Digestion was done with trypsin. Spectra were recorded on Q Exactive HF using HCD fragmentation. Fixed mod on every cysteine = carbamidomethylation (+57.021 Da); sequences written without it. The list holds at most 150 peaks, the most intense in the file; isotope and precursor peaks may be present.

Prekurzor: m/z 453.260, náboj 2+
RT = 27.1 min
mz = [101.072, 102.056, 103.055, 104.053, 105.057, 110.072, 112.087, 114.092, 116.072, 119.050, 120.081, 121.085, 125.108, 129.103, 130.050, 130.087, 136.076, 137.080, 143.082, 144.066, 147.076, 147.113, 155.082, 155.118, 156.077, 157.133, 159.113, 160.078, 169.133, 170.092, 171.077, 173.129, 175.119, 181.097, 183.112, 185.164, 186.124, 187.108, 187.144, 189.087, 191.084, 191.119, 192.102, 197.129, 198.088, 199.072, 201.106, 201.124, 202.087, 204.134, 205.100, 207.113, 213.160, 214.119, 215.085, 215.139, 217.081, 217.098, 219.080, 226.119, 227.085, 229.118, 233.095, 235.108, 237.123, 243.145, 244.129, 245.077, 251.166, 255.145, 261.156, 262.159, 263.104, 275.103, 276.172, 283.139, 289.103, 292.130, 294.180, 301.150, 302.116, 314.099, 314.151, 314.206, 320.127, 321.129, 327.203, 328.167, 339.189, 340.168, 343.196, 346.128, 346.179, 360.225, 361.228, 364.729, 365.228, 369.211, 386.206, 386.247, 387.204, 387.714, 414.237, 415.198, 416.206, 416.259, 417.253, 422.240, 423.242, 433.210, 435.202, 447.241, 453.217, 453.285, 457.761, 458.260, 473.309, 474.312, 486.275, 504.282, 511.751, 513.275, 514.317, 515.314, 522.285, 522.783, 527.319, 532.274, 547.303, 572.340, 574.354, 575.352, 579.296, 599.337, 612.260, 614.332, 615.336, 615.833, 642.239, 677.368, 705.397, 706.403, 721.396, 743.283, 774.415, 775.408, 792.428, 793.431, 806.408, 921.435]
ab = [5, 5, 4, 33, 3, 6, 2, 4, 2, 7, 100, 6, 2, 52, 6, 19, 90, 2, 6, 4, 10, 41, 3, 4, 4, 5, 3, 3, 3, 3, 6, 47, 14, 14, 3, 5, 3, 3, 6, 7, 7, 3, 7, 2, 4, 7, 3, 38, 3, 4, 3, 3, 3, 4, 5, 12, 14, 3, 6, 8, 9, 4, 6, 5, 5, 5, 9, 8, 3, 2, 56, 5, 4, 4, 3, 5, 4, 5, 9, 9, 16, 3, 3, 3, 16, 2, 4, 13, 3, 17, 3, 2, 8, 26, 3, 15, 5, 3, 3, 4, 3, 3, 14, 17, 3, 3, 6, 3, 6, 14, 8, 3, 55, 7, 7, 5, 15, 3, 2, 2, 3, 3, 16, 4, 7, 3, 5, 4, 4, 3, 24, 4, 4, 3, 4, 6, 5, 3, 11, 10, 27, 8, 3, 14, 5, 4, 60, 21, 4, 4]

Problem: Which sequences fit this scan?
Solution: ISMTLVNK (confidence 99%)

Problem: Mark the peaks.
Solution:
- y1, 147.113
- y2, 261.156
- y3, 360.225
- y4, 473.309
- y5, 574.354
- y6, 705.397
- y7, 792.428
- b2, 201.124
- b4, 433.210
- y1-H2O, 129.103
- y1-NH3, 130.087
- y2-H2O, 243.145
- y2-NH3, 244.129
- y3-NH3, 343.196
- y7-H2O, 774.415
- y7-NH3, 775.408
- y7-H2O 2+, 387.714
- b2-H2O, 183.112
- b3-H2O, 314.151
- b4-H2O, 415.198
- a2, 173.129
- int. SMT-H2O, 302.116
- int. TLV, 314.206
- int. SMT, 320.127
- int. LVN, 327.203
- int. MTL-H2O, 328.167
- int. MTL, 346.179
- imm(M), 104.053
- imm(M) M+1, 105.057
- y2 M+1, 262.159
- int. SMT M+1, 321.129
- y3 M+1, 361.228
- b4-H2O M+1, 416.206
- y4 M+1, 474.312
- y6 M+1, 706.403
- y7 M+1, 793.431

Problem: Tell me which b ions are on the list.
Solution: b2 and b4.

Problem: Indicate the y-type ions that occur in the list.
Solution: y1, y2, y3, y4, y5, y6 and y7.